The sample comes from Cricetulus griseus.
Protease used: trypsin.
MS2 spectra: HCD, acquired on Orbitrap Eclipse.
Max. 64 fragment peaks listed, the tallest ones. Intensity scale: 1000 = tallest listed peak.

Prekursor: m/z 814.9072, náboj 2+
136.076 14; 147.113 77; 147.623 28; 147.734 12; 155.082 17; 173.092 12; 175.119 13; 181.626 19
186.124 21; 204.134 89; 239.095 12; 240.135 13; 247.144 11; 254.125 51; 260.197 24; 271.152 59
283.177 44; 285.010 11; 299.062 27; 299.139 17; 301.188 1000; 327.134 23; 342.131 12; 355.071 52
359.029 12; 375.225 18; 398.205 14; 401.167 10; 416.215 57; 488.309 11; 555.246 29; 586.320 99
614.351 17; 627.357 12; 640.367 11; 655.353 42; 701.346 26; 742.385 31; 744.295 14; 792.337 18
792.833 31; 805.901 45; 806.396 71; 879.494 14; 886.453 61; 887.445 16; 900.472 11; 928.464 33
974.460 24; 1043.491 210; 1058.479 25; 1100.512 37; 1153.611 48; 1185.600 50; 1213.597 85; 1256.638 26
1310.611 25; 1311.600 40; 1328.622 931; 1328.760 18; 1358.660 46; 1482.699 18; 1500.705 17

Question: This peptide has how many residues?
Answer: Peptide length = 15 residues.

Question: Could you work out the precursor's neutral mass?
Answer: The calculation (m/z − 1.00728) × 2 returns 1627.800 Da.

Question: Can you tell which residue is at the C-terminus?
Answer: Lysine, K.

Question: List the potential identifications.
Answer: NRPSSISWDGLDPGK
Reliability: 0.99

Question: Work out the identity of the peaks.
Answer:
ion	m/z
y1	147.113
PG internal	155.082
y2-H2O	186.124
y2	204.134
b2-NH3	254.125
b2	271.152
y3-H2O	283.177
y3	301.188
y4-H2O	398.205
DGLD internal	401.167
y4	416.215
y6	586.320
a6	627.357
b6	655.353
y7	701.346
b7	742.385
parent-H2O(2+)	805.901
parent-NH3(2+)	806.396
a8	900.472
b8	928.464
y9	974.460
b9	1043.491
b10	1100.512
a11	1185.600
b11	1213.597
b12-H2O	1310.611
b12-NH3	1311.600
b12	1328.622
y13	1358.660
b14	1482.699

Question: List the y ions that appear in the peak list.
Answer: y1, y2, y3, y4, y6, y7, y9 and y13.

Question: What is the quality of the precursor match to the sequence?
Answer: The calculated m/z comes out at 814.9050, for an error of +2.7 ppm.

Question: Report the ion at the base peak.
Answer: m/z 301.188 = y3; the last 3 residues (PGK), charge 1+.